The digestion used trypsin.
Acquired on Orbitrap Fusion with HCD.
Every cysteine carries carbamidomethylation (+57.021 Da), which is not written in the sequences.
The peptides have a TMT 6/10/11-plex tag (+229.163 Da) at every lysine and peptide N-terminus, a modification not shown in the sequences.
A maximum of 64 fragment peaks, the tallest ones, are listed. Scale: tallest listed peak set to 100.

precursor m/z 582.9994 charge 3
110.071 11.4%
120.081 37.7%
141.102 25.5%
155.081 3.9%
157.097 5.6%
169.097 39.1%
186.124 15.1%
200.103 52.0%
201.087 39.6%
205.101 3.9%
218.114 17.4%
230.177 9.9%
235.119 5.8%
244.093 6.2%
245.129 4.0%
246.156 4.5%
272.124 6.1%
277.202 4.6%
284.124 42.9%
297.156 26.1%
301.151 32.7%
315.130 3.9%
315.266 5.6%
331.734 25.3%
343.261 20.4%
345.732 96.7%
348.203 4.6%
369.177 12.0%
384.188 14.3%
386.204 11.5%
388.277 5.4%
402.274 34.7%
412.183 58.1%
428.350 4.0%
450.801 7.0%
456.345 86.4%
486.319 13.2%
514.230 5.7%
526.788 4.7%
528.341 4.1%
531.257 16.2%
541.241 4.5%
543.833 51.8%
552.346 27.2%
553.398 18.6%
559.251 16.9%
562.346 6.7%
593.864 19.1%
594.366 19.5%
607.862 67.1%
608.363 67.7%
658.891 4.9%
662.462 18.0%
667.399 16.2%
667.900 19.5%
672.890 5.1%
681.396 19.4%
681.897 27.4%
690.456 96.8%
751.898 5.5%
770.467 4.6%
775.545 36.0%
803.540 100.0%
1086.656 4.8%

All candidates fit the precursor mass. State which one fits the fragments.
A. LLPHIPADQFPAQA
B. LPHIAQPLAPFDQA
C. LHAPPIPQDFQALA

Choose A, LLPHIPADQFPAQA.

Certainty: 0.99
Annotated peaks: y2+ (218.114) | y4+ (386.204) | b1+ (343.261) | b2+ (456.345) | b3+ (553.398) | b4+ (690.456) | b4++ (345.732) | b5+ (803.540) | b5++ (402.274) | b6++ (450.801) | b7++ (486.319) | b8+ (1086.656) | b8++ (543.833) | b9++ (607.862) | b10++ (681.396) | y2-H2O+ (200.103) | y2-NH3+ (201.087) | y3-NH3+ (272.124) | y4-NH3+ (369.177) | b10-NH3++ (672.890) | a1+ (315.266) | a2+ (428.350) | a4+ (662.462) | a5+ (775.545) | int PA-CO (141.102) | int PA (169.097) | int PH (235.119) | int DQ (244.093) | int FP (245.129) | int PAD (284.124) | int PAQ (297.156) | int ADQ (315.130) | int LPH (348.203) | int PADQ (412.183) | int PADQF (559.251) | immonium H (110.071) | immonium F (120.081) | b9++ isotope (608.363) | b10++ isotope (681.897)